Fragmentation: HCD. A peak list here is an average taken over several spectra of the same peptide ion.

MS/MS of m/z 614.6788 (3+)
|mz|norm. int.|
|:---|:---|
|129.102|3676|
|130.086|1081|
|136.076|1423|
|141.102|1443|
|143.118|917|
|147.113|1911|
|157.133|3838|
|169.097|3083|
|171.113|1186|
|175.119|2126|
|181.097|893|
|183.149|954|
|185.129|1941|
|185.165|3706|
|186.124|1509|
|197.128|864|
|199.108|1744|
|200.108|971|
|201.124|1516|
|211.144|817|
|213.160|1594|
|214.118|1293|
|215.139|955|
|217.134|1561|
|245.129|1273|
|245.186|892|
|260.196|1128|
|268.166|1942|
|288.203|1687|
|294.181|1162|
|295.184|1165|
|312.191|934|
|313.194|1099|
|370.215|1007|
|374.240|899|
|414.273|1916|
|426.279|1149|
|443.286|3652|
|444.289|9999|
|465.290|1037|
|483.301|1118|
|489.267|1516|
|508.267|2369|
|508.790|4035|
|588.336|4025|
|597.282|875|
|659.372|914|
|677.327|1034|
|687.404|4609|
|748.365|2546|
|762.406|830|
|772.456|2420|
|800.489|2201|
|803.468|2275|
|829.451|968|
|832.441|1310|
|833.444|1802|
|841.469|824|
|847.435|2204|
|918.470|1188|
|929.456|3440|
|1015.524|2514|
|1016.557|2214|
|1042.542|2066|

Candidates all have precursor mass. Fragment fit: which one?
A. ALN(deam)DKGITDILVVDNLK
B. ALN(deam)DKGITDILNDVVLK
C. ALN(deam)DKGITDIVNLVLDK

A - ALN(deam)DKGITDILVVDNLK. b and y ion matches: 11 for A, 8 for B and 7 for C.

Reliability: high
Peak labels: 147.113: y1 | 260.196: y2 | 374.240: y3 | 489.267: y4 | 588.336: y5 | 687.404: y6 | 800.489: y7 | 829.451: y15++ | 185.129: b2 | 929.456: b9 | 1042.542: b10 | 129.102: y1-H2O | 130.086: y1-NH3 | 157.133: a2